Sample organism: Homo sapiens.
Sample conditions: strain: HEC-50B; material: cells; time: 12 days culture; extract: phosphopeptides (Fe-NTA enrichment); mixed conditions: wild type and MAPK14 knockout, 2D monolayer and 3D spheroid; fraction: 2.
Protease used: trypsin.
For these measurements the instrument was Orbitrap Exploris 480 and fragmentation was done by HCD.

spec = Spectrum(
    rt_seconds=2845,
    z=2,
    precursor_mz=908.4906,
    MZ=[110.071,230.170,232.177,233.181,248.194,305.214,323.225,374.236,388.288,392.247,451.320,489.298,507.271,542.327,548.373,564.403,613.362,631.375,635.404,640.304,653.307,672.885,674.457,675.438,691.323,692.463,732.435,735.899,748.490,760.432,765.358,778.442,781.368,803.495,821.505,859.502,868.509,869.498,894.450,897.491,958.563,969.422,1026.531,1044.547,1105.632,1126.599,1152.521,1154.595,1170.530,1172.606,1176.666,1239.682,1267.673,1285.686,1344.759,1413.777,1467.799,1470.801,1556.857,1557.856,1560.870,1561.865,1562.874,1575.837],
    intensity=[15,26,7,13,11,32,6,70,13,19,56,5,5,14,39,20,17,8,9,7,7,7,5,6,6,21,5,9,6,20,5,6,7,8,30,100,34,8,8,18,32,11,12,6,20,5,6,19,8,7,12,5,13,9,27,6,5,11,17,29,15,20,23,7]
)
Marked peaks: 110.071 -> imm. H, 305.214 -> intact tag, 451.320 -> y1, 542.327 -> b3-H3PO4, 564.403 -> y2, 613.362 -> b4-H3PO4, 640.304 -> b3, 653.307 -> internal-PAAFHE, 672.885 -> y9++, 674.457 -> y3-H2O, 675.438 -> y3-NH3, 692.463 -> y3, 760.432 -> b5-H3PO4, 803.495 -> y4-H2O, 821.505 -> y4, 859.502 -> precursor-H3PO4++, 897.491 -> b6-H3PO4, 958.563 -> y5, 1026.531 -> b7-H3PO4, 1105.632 -> y6, 1154.595 -> b8-H3PO4, 1176.666 -> y7, 1267.673 -> b9-H3PO4, 1344.759 -> y9
Putative IDs: {"[+304.2071]-S[+79.9663]PAAFHEQIK[+304.2071]": "99%"}
Modified residues: a TMTpro tag on the N-terminus, phosphorylation on S1 and a TMTpro tag on K10 | Calculated mass: 1814.9577 Da | Error: +4.9 ppm | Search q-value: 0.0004 | Neutral mass: 1814.967 Da